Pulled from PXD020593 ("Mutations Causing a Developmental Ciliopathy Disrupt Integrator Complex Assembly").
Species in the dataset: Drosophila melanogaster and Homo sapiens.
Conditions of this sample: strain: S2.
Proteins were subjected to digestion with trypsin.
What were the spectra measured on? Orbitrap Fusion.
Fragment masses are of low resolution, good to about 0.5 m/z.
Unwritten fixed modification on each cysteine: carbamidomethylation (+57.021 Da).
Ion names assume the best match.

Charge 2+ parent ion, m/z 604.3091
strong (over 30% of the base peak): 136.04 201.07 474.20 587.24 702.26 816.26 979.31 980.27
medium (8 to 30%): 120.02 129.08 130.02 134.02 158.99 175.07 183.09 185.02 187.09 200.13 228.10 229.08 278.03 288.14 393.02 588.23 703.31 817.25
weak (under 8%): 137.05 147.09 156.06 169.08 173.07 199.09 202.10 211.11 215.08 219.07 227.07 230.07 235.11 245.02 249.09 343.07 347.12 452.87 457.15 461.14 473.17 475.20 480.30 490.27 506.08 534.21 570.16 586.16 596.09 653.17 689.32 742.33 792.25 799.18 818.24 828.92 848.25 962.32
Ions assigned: 175.07 y(1)+ +R, 288.14 y(2)+ +L, 474.20 y(3)+ +W, 587.24 y(4)+ +I, 702.26 y(5)+ +D, 816.26 y(6)+ +N, 979.31 y(7)+ +Y, 490.27 y(7)++, 229.08 b(2)+ +DL, 506.08 b(4)+ +YN, 457.15 y(3)-NH3+, 570.16 y(4)-NH3+, 962.32 y(7)-NH3+, 211.11 b(2)-H2O+, 201.07 a(2)+, 136.04 Y immonium, 158.99 W immonium, 475.20 y(3)+ isotope, 588.23 y(4)+ isotope, 703.31 y(5)+ isotope, 817.25 y(6)+ isotope, 980.27 y(7)+ isotope
Ranking:
1) DLYNDIWLR (confidence 0.99)
PTMs: none
Elemental formula: C56H82N14O16
Calculated mass: 1206.6033 Da
Error: +0.3 ppm
Backbone bonds with an ion: 7 of 8
Organism: Drosophila melanogaster
Precursor neutral mass: 1206.604 Da
Order not shown by the fragments: D1-L2